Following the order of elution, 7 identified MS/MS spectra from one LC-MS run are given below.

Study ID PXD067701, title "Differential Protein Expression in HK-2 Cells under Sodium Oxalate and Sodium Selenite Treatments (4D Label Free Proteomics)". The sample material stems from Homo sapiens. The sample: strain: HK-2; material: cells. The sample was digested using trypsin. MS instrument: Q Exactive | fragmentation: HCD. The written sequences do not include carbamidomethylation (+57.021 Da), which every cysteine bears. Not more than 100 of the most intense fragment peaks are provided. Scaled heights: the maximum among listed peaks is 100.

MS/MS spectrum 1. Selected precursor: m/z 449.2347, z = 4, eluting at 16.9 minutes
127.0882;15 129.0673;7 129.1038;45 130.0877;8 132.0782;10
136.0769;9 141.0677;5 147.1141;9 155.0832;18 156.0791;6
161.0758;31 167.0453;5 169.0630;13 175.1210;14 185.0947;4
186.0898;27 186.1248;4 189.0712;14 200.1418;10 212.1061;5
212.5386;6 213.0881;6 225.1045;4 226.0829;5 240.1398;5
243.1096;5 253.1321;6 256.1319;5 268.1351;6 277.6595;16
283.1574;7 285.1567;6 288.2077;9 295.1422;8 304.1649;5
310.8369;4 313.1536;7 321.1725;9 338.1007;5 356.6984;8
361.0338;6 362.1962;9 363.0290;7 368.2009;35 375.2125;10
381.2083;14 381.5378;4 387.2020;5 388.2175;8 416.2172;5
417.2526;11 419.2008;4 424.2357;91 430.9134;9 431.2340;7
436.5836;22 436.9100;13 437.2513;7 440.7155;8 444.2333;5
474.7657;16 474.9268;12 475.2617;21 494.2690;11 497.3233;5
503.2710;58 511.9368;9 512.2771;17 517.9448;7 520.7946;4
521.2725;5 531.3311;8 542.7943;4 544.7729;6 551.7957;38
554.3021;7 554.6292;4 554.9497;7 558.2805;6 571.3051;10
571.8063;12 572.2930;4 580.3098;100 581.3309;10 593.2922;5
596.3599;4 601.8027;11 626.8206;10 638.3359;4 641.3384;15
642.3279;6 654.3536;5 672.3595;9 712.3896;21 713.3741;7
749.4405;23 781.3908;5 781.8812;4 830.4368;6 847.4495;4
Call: NQEDQRPTIASHELR
Confidence: 99%
Order taken from the database: N1-Q2, Q5-R6, P7-I9
Assigned peaks: 175.1210 [y1] | 226.0829 [b2-NH3] | 243.1096 [b2] | 277.6595 [y4++] | 288.2077 [y2] | 321.1725 [y5++] | 356.6984 [y6++] | 417.2526 [y3] | 436.5836 [y11+++] | 474.9268 [y12+++] | 475.2617 [y12+++ isotope] | 503.2710 [y9-H2O++] | 512.2771 [y9++] | 517.9448 [y13+++] | 554.3021 [y4] | 581.3309 [y10-H2O++] | 641.3384 [y5] | 654.3536 [y11++] | 712.3896 [y6]

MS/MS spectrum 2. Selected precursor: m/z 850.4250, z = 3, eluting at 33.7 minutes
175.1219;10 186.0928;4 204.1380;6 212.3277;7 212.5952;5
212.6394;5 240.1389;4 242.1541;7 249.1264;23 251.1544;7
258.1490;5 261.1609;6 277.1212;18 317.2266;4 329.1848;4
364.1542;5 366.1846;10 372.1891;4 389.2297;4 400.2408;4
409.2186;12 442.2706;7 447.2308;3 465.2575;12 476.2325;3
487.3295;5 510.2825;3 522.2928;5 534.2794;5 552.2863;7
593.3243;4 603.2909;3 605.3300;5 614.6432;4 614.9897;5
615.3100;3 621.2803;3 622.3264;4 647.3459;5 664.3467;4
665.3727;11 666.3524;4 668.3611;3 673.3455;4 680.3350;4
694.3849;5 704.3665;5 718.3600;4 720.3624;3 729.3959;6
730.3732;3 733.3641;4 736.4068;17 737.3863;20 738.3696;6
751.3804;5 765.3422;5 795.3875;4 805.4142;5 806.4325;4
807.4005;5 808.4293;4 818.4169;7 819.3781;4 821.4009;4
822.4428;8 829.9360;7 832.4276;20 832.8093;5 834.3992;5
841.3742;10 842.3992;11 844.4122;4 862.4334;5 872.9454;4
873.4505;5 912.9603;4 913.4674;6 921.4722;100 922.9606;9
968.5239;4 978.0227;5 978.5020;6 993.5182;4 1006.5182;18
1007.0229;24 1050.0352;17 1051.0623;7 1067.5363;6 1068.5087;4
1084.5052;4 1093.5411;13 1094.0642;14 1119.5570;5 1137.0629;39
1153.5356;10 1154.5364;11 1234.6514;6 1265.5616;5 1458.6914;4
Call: FESSSGLPGVDETLSQGQSQRPSR
Confidence: 90%
Order taken from the database: F1-E2, V10-D11, E12-T13, L14-S23
Assigned peaks: 175.1219 [y1] | 249.1264 [a2] | 258.1490 [internal SGL] | 277.1212 [b2] | 329.1848 [internal LSQ] | 364.1542 [b3] | 622.3264 [y11++] | 664.3467 [y12-NH3++] | 737.3863 [y13++] | 844.4122 [y15++] | 872.9454 [y16++] | 873.4505 [y16++ isotope] | 912.9603 [y17-NH3++] | 913.4674 [y17-NH3++ isotope] | 921.4722 [y17++] | 978.0227 [y18++] | 1006.5182 [y19++] | 1007.0229 [y19++ isotope] | 1050.0352 [y20++] | 1093.5411 [y21++] | 1137.0629 [y22++]

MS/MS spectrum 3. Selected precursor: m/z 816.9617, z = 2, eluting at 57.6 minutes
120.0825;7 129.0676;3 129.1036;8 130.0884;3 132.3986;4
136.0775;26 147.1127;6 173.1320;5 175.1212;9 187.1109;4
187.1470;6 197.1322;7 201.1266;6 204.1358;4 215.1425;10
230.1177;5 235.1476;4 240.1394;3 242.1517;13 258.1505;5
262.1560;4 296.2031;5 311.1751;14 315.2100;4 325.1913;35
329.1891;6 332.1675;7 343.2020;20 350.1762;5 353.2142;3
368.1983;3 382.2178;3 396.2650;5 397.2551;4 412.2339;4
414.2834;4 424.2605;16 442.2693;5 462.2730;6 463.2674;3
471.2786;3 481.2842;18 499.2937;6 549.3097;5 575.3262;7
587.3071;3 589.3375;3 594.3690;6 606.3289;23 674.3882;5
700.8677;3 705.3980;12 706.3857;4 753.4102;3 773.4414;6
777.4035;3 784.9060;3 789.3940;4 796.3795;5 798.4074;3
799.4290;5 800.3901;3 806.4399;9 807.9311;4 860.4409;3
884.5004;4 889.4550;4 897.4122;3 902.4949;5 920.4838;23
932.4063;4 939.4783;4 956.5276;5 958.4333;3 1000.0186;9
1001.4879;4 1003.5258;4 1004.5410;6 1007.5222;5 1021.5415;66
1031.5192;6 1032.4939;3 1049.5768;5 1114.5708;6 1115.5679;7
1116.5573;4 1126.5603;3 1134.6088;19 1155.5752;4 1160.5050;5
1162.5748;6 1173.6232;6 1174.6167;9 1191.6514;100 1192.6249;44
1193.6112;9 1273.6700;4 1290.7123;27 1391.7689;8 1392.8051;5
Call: GALTVGITNTVGSSISR
Confidence: 99%
Order taken from the database: G1-A2, S14-I15
Assigned peaks: 129.0676 [b2] | 173.1320 [internal TV-CO] | 175.1212 [y1] | 187.1470 [internal LT-CO] | 197.1322 [internal LT-H2O] | 201.1266 [internal TV] | 215.1425 [internal LT] | 240.1394 [internal TVG-H2O] | 242.1517 [b3] | 258.1505 [internal TVG] | 262.1560 [y2] | 325.1913 [b4-H2O] | 343.2020 [b4] | 424.2605 [b5-H2O] | 442.2693 [b5] | 462.2730 [y4] | 481.2842 [b6-H2O] | 499.2937 [b6] | 549.3097 [y5] | 594.3690 [b7-H2O] | 606.3289 [y6] | 705.3980 [y7] | 806.4399 [y8] | 920.4838 [y9] | 1003.5258 [y10-H2O] | 1021.5415 [y10] | 1173.6232 [y12-H2O] | 1174.6167 [y12-NH3] | 1191.6514 [y12] | 1290.7123 [y13] | 1391.7689 [y14]

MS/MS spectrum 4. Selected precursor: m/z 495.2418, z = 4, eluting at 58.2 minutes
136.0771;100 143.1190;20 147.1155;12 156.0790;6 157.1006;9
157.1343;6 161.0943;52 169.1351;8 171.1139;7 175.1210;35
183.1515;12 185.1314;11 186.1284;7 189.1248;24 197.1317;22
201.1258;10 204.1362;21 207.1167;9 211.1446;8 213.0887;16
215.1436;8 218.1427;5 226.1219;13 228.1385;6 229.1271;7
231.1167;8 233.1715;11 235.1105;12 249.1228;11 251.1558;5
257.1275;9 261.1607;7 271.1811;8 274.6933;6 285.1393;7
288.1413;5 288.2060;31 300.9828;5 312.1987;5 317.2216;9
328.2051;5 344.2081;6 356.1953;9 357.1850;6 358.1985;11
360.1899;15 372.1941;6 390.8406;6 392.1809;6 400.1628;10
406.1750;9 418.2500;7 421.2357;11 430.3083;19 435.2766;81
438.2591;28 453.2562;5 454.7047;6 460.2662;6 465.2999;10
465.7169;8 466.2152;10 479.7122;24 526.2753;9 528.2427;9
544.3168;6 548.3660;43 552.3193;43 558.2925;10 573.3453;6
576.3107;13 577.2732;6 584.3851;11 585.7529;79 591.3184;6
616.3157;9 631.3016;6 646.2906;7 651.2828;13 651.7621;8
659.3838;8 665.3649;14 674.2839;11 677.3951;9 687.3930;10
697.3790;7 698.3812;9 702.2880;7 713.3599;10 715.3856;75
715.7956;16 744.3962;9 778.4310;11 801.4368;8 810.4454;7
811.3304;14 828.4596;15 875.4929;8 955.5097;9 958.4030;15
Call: DFHHHHFPDMEIFLR
Confidence: 99%
Order taken from the database: D1-H3
Assigned peaks: 175.1210 [y1] | 218.1427 [y3++] | 235.1105 [a2] | 271.1811 [y2-NH3] | 288.2060 [y2] | 390.8406 [b9+++] | 400.1628 [b3] | 406.1750 [b6++] | 418.2500 [y3-NH3] | 435.2766 [y3] | 479.7122 [b7++] | 528.2427 [b8++] | 548.3660 [y4] | 585.7529 [b9++] | 646.2906 [a5] | 651.2828 [b10++] | 659.3838 [y5-H2O] | 674.2839 [b5] | 677.3951 [y5] | 715.7956 [b11++] | 811.3304 [b6] | 958.4030 [b7]

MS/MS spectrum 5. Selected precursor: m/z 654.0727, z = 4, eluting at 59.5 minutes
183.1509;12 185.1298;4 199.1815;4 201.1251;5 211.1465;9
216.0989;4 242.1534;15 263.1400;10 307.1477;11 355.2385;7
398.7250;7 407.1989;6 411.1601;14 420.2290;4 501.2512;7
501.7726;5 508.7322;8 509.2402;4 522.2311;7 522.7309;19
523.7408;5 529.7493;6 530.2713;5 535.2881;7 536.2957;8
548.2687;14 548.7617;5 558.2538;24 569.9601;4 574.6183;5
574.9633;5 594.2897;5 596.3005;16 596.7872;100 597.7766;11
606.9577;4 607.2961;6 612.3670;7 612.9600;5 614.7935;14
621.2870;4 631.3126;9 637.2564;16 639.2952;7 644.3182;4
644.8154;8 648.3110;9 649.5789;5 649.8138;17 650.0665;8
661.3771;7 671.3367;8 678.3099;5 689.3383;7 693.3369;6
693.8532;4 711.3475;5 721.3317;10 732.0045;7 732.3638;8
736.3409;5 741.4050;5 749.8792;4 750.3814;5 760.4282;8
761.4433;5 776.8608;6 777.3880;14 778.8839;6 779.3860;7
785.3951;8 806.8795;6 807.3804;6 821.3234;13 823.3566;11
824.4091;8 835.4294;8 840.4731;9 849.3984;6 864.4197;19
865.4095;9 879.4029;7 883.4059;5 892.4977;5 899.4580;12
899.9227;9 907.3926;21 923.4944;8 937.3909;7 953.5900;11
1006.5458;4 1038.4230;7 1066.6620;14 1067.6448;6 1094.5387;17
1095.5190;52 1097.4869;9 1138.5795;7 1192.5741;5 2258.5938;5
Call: RCEAFGWHAIIVDGHSVEELCK
Confidence: 99%
Order taken from the database: R1-W7, V12-D13, C21-K22
Assigned peaks: 307.1477 [y2] | 420.2290 [y3] | 522.7309 [b8++] | 529.7493 [y9++] | 558.2538 [b9++] | 612.9600 [b16+++] | 614.7935 [b10++] | 649.8138 [precursor-NH3++++] | 650.0665 [precursor-NH3++++ isotope] | 671.3367 [b11++] | 678.3099 [y5] | 693.3369 [y12++] | 732.0045 [b19+++] | 749.8792 [y13++] | 750.3814 [y13++ isotope] | 777.3880 [y6] | 785.3951 [y14++] | 806.8795 [b14++] | 807.3804 [b14++ isotope] | 864.4197 [y7] | 907.3926 [b7] | 1097.4869 [b9-H2O]

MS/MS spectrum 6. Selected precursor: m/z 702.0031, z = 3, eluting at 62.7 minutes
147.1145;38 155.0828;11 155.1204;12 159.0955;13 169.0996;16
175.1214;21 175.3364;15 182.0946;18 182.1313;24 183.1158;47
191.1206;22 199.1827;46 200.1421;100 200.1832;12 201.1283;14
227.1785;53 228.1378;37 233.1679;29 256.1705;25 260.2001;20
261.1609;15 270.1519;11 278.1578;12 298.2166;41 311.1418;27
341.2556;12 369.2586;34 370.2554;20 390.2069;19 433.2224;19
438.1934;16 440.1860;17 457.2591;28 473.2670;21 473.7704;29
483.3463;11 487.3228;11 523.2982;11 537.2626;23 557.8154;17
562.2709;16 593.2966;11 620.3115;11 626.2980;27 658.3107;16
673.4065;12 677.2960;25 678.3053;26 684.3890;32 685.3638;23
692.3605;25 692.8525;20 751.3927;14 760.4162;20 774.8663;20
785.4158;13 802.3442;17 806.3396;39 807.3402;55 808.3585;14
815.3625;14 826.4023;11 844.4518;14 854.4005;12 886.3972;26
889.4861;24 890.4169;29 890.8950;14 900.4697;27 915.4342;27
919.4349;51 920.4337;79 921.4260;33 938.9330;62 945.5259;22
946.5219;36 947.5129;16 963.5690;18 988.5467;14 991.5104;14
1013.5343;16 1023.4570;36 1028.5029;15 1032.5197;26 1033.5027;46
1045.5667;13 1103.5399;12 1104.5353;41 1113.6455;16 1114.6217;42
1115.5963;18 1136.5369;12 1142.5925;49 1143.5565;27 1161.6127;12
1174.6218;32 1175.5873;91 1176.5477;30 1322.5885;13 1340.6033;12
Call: QVPGSSPEWLHAYDVCMK
Confidence: 98%
Order taken from the database: Q1-V2, G4-S6, P7-W9, Y13-D14
Assigned peaks: 147.1145 [y1] | 159.0955 [imm(W)] | 200.1421 [a2] | 228.1378 [b2] | 278.1578 [y2] | 438.1934 [y3] | 537.2626 [y4] | 626.2980 [y16+++] | 774.8663 [y12++] | 815.3625 [y6] | 886.3972 [y7] | 890.4169 [y15++] | 938.9330 [y16++] | 1023.4570 [y8] | 1136.5369 [y9]

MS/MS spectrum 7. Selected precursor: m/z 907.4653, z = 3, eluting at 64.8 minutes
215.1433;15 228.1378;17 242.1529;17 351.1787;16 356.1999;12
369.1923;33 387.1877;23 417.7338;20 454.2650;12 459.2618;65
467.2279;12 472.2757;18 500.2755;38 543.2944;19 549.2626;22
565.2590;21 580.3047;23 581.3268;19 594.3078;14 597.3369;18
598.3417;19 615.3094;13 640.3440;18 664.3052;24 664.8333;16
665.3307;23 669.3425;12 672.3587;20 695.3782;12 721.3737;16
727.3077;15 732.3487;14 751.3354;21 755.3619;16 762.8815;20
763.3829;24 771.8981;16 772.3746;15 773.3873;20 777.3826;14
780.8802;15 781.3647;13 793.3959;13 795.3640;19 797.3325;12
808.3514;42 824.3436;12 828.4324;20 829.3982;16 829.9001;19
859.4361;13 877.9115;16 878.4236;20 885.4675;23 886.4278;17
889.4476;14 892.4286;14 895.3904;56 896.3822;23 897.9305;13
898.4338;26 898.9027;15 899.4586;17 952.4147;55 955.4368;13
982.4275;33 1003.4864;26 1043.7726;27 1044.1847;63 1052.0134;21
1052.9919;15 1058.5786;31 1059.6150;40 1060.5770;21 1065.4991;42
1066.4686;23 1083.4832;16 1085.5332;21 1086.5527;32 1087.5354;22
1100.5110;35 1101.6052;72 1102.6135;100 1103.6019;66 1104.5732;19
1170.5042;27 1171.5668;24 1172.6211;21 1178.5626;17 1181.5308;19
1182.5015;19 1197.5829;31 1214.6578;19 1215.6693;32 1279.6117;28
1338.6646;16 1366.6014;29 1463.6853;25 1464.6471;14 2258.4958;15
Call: VNHKDPHVAMQALTLLGACVSNCGK
Confidence: 90%
Order taken from the database: V1-H3, K4-D5, P6-A12, V20-K25
Assigned peaks: 351.1787 [b3] | 594.3078 [b5] | 664.3052 [y6] | 664.8333 [b12++] | 665.3307 [b12++ isotope] | 721.3737 [b13++] | 762.8815 [b14-H2O++] | 763.3829 [b14-NH3++] | 771.8981 [b14++] | 824.3436 [y7] | 828.4324 [b15++] | 895.3904 [y8] | 952.4147 [y9] | 1065.4991 [y10] | 1178.5626 [y11] | 1279.6117 [y12]